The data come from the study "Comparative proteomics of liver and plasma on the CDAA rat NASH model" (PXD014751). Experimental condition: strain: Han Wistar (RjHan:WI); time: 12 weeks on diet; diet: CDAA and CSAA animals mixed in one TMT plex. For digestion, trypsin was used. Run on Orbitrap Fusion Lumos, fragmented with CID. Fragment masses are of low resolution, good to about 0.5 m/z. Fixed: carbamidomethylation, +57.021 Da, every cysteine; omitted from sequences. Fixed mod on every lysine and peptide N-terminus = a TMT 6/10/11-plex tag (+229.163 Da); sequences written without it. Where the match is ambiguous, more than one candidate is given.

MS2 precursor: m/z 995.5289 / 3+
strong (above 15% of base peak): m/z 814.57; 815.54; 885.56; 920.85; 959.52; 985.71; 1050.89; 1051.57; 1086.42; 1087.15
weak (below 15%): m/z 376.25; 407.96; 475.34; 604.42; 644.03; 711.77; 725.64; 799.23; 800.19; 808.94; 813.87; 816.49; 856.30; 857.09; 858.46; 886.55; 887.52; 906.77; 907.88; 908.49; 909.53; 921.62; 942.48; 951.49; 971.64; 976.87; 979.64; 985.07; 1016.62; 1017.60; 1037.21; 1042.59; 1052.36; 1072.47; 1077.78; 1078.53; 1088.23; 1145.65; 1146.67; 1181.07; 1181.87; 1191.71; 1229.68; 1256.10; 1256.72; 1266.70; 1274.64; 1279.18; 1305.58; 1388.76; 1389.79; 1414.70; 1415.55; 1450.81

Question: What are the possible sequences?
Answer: WKAANEAGYFNEEMAPIEVK
Estimated confidence: near certain

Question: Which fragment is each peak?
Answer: 376.25 -> y1 | 475.34 -> y2 | 604.42 -> y3 | 814.57 -> y5 | 407.96 -> y5++ | 885.56 -> y6 | 1016.62 -> y7 | 1145.65 -> y8 | 1274.64 -> y9 | 1388.76 -> y10 | 1229.68 -> b7 | 644.03 -> b8++ | 725.64 -> b9++ | 799.23 -> b10++ | 856.30 -> b11++ | 920.85 -> b12++ | 985.07 -> b13++ | 1050.89 -> b14++ | 1086.42 -> b15++ | 1256.72 -> y9-H2O | 815.54 -> y5 iso1 | 886.55 -> y6 iso1

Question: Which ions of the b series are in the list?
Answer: b7, b8, b9, b10, b11, b12, b13, b14 and b15.

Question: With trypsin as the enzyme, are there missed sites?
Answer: Yes: after K2 (1 in all).

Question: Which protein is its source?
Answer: 3-ketoacyl-CoA thiolase, mitochondrial (Acaa2, P13437), residues 190 to 209.